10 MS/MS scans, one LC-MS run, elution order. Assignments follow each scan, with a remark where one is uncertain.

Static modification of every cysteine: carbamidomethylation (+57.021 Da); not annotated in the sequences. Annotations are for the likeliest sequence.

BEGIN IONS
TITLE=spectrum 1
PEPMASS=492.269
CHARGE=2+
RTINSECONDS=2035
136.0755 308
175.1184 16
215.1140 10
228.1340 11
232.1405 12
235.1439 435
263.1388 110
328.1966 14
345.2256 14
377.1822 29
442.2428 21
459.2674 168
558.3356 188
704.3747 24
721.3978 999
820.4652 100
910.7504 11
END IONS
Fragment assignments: 136.08 (Imm-Y), 175.12 (y1), 215.11 (y2-NH3), 228.13 (internal-NL), 232.14 (y2), 235.14 (a2), 263.14 (b2), 328.20 (y3-NH3), 345.23 (y3), 377.18 (internal-YVN), 442.24 (y4-NH3), 459.27 (y4), 558.34 (y5), 704.37 (y6-NH3), 721.40 (y6), 820.47 (y7)
Match: YVYVNLGR - 0.99
Molecular formula: C46H70N12O12
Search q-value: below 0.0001
Observed mass: 982.523 Da

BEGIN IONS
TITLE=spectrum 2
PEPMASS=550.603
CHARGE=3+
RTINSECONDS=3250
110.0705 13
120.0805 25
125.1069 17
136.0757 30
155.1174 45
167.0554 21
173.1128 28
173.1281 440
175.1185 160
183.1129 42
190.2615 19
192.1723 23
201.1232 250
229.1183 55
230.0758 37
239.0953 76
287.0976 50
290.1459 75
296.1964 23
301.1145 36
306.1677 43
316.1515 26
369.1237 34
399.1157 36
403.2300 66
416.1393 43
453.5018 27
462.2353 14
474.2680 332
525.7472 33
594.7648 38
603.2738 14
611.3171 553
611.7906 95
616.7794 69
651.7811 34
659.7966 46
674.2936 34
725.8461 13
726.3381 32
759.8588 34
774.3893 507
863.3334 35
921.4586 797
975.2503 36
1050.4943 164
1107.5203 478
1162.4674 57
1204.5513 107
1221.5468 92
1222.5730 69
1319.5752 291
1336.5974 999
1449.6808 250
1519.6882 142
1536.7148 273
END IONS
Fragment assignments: 110.07 (Imm-H), 120.08 (Imm-F), 136.08 (Imm-Y), 173.13 (a2), 175.12 (y1), 183.11 (b2-H2O), 201.12 (b2), 229.12 (internal-ID), 230.08 (internal-DN), 287.10 (internal-DNG), 290.15 (y2), 296.20 (b3-H2O), 301.11 (internal-NGE), 306.17 (y5^2), 316.15 (internal-SID), 403.23 (y3), 416.14 (internal-DNGE), 474.27 (y4), 525.75 (y8^2), 611.32 (y5), 659.80 (y11-H2O^2), 759.86 (y13-H2O^2), 774.39 (y6), 921.46 (y7), 1050.49 (y8), 1107.52 (y9), 1204.55 (y10-NH3), 1221.55 (y10), 1319.58 (y11-NH3), 1336.60 (y11), 1449.68 (y12), 1519.69 (y13-NH3), 1536.71 (y13)
Match: LSIDNGEFYHAIDR - 0.99
Molecular formula: C73H108N20O24
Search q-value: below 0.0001
Observed mass: 1648.787 Da

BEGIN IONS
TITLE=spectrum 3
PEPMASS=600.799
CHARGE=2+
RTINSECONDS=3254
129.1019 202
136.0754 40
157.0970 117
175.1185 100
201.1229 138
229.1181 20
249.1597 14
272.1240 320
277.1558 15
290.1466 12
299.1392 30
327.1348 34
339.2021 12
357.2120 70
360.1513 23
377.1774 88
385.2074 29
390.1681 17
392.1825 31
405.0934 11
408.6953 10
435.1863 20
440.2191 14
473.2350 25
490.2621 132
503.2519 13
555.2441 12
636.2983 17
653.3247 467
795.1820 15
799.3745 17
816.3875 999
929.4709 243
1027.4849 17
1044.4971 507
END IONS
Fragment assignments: 129.10 (a2), 136.08 (Imm-Y), 157.10 (b2), 175.12 (y1), 201.12 (internal-IS), 229.12 (internal-DI), 249.16 (internal-IY-CO), 272.12 (b3), 277.16 (internal-IY), 290.15 (y2), 299.14 (internal-YY-CO), 327.13 (internal-YY), 357.21 (a4), 360.15 (y3-NH3), 377.18 (y3), 385.21 (b4), 392.18 (internal-DIY), 408.70 (y6^2), 440.22 (internal-IYY), 473.24 (y4-NH3), 490.26 (y4), 555.24 (internal-DIYY), 636.30 (y5-NH3), 653.32 (y5), 816.39 (y6), 929.47 (y7), 1044.50 (y8)
Match: GVDIYYISDR - 0.99
Molecular formula: C54H81N13O18
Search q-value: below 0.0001
Observed mass: 1199.583 Da

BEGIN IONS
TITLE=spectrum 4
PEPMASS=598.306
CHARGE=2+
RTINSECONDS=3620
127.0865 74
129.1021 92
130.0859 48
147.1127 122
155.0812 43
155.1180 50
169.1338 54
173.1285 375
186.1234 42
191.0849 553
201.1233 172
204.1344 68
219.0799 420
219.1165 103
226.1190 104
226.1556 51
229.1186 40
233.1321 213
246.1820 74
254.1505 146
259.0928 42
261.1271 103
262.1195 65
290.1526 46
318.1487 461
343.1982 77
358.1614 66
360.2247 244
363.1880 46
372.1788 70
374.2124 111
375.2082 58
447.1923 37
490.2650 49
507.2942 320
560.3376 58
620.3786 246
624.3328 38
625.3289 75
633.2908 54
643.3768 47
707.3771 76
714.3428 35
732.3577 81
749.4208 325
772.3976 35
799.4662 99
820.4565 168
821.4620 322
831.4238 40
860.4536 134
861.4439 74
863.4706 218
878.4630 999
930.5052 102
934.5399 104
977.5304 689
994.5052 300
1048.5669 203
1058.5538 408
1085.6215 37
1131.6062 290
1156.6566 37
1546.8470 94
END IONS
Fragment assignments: 129.10 (y1-H2O), 130.09 (y1-NH3), 147.11 (y1), 155.08 (b2-CH4SO), 191.08 (a2), 201.12 (internal-VE-CO), 219.08 (b2), 229.12 (internal-VE), 246.18 (y2), 254.15 (b3-CH4SO), 259.09 (internal-EE), 262.12 (internal-FN), 290.15 (a3), 318.15 (b3), 343.20 (y3-NH3), 358.16 (internal-VEE), 360.22 (y3), 372.18 (internal-EEI), 447.19 (b4), 490.27 (y4-NH3), 507.29 (y4), 620.38 (y5), 749.42 (y6), 860.45 (y7-H2O), 861.44 (y7-NH3), 878.46 (y7), 977.53 (y8), 1048.57 (y9)
Match: M[Oxidation]AVEEIFNVK - 0.99
Molecular formula: C53H86N12O17S
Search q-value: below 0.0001
Taxon: Staphylococcus aureus
Observed mass: 1194.597 Da

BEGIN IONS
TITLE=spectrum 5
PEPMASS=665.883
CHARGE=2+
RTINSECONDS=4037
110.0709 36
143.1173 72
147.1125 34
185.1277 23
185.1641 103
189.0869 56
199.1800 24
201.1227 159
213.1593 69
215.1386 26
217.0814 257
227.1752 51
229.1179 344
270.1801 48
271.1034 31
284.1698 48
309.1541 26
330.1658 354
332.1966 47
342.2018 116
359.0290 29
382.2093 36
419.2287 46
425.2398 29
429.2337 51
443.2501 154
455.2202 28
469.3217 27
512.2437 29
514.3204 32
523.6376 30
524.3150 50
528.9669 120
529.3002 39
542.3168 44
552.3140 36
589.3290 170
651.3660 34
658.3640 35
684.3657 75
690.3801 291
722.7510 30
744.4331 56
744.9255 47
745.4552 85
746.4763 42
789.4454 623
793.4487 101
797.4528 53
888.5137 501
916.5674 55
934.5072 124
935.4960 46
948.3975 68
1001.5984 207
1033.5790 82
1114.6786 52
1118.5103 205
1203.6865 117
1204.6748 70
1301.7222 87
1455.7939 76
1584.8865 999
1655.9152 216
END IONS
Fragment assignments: 147.11 (y1), 185.16 (internal-LV-CO), 189.09 (a2), 199.18 (internal-LL-CO), 201.12 (internal-VT), 213.16 (internal-LV), 217.08 (b2), 227.18 (internal-LL), 330.17 (b3), 419.23 (y5), 425.24 (b4-H2O), 443.25 (b4), 514.32 (a5), 542.32 (b5), 589.33 (y7), 690.38 (y8), 789.45 (y9), 888.51 (y10), 1001.60 (y11), 1114.68 (y12)
Match: SELLVVTGLSGAGK - 0.99
Molecular formula: C58H103N15O20
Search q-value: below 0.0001
Taxon: Staphylococcus aureus
Observed mass: 1329.751 Da

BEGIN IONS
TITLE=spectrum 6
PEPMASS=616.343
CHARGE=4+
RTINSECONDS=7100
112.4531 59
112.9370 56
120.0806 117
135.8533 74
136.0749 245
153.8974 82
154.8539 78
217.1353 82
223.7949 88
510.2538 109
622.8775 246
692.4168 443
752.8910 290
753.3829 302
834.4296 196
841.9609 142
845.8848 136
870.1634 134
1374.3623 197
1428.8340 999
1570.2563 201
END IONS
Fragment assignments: 136.07 (Imm-Y), 217.14 (a2), 510.25 (internal-PSPLD), 622.88 (y11^2), 692.42 (y6), 1428.83 (y13)
Match: MLDAVIDYLPSPLDVKPIIGHR - 0.60
Observed mass: 2461.343 Da

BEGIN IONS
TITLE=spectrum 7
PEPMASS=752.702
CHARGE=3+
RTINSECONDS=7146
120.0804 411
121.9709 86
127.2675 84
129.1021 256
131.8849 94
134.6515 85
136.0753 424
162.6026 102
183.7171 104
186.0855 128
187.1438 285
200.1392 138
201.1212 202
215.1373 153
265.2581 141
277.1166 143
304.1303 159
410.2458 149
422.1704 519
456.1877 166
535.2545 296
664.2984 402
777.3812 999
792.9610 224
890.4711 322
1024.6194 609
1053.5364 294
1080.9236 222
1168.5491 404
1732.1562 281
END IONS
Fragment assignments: 129.10 (y1-H2O), 136.08 (Imm-Y), 186.09 (internal-QG), 304.13 (internal-TMA), 422.17 (y3), 535.25 (y4), 664.30 (y5), 777.38 (y6), 890.47 (y7), 1053.54 (y8), 1168.55 (y9)
Match: TSTMALAQGNIDYILEICDK - 0.90
Molecular formula: C96H158N24O34S2
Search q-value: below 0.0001
Taxon: Staphylococcus aureus
Observed mass: 2255.084 Da

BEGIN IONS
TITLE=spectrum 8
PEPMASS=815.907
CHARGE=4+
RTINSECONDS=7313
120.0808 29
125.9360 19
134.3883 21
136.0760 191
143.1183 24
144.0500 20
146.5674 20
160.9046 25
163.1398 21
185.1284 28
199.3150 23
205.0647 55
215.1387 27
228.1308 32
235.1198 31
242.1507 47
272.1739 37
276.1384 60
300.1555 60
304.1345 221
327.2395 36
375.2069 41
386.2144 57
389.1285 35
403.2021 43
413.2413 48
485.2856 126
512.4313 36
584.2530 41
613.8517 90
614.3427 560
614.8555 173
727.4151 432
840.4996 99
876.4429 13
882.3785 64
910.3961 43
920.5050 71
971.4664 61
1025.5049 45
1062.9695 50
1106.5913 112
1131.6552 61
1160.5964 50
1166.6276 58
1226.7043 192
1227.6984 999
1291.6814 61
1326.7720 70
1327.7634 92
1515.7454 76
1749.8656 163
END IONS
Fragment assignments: 120.08 (Imm-F), 136.08 (Imm-Y), 185.13 (b2), 242.15 (b3), 272.17 (y2), 300.16 (internal-GIE), 386.21 (y3), 389.13 (internal-GGCN), 413.24 (internal-LGIE), 485.29 (y4), 584.25 (internal-PHSFD), 727.42 (y6), 840.50 (y7), 971.47 (b10), 1166.63 (y9), 1515.75 (y12), 1749.87 (y14)
Match: ALGIEGGCNVQLALDPHSFDYYIIEVNPR - 0.90
Molecular formula: C146H222N38O45S
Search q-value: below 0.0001
Taxon: Staphylococcus aureus
Observed mass: 3259.599 Da

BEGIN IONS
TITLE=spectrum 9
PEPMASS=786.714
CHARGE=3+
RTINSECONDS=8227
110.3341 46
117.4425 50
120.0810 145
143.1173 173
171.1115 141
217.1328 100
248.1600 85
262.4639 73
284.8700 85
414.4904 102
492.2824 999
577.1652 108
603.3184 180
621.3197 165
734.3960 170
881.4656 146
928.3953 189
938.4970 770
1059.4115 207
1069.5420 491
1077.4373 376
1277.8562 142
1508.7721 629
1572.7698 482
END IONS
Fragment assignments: 120.08 (Imm-F), 143.12 (a2), 171.11 (b2), 248.16 (y2), 492.28 (y4), 603.32 (y5-H2O), 621.32 (y5), 734.40 (y6), 881.47 (y7), 928.40 (b9-H2O), 938.50 (y8), 1059.41 (b10-H2O), 1069.54 (y9), 1077.44 (b10)
Match: GISEEEATEMIVMGFIEPFTK - 0.90
Molecular formula: C105H164N22O35S2
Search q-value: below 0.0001
Taxon: Staphylococcus aureus
Observed mass: 2357.120 Da

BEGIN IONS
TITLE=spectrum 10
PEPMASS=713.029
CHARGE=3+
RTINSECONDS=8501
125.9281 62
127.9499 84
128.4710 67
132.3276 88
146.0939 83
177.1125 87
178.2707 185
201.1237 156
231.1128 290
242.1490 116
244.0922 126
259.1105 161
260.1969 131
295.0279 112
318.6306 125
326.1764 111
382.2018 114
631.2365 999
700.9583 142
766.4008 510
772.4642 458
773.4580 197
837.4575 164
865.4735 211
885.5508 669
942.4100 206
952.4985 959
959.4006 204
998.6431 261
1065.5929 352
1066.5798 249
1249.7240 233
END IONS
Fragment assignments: 201.12 (internal-SL), 231.11 (a2), 242.15 (internal-IQ), 244.09 (internal-EN), 259.11 (b2), 260.20 (y2), 631.24 (b5), 766.40 (y6), 865.47 (y7), 952.50 (y8), 959.40 (b8), 1065.59 (y9)
Match: [Gln->pyro-Glu]-QFENEIQSLISVYDDILK - 0.90
Molecular formula: C97H149N21O33
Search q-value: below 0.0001
Taxon: Staphylococcus aureus
Observed mass: 2136.065 Da

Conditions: Material from Staphylococcus aureus was analysed. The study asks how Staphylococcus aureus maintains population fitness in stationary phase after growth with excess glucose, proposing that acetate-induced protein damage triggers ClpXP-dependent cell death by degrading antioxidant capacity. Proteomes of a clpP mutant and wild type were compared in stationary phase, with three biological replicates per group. Proteins were digested with trypsin. Measured on Orbitrap Fusion Lumos.